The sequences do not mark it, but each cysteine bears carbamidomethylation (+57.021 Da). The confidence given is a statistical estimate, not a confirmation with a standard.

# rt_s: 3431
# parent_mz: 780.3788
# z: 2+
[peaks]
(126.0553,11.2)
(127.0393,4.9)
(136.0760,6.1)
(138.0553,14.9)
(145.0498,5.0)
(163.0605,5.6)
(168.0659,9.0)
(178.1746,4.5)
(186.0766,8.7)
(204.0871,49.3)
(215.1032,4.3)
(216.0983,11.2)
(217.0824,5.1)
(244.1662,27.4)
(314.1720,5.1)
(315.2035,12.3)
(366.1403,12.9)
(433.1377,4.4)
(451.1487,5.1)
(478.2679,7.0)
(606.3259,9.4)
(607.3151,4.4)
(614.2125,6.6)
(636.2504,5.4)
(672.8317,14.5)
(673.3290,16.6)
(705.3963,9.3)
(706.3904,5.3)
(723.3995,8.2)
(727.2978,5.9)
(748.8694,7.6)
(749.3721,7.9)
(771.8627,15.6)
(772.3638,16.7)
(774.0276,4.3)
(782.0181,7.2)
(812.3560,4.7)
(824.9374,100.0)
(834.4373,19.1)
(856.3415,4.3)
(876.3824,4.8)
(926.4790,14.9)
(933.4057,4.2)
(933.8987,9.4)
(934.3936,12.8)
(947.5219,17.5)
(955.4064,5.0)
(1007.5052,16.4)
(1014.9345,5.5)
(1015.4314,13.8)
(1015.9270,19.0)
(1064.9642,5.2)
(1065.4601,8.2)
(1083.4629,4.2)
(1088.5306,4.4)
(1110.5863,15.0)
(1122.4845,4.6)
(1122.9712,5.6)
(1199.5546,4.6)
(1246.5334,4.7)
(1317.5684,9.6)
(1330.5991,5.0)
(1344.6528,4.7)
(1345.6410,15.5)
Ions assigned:
244.1662: y_2+
315.2035: y_3+
478.2679: y_4+
606.3259: y_5+
705.3963: y_6+
834.4373: y_7+
947.5219: y_8+
1110.5863: y_9+
1344.6528: y_11+
672.8317: y_11++
216.0983: b_2+
433.1377: b_4-NH3+
1065.4601: b_9-NH3+
771.8627: prec-NH3++
136.0760: Imm-Y
673.3290: y_11++ M+1
772.3638: prec-NH3++ M+1
Putative peptide: SQSM(ox)YLEVQYAPK - 99%
Modifications: oxidation on M4; Formula: C69H106N16O23S; Precursor mass error: +6.0 ppm; Intensity explained: 31%; Cleavages seen: 9 of 12; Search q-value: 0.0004; Cleavage: one end was not made by the enzyme

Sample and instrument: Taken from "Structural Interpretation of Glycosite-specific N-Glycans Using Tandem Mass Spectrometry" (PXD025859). Sample details: organism: Mus musculus; material: brain; treatment: sialidase. Digest: trypsin. Tandem mass spectra were obtained on Orbitrap Fusion Lumos by means of HCD fragmentation.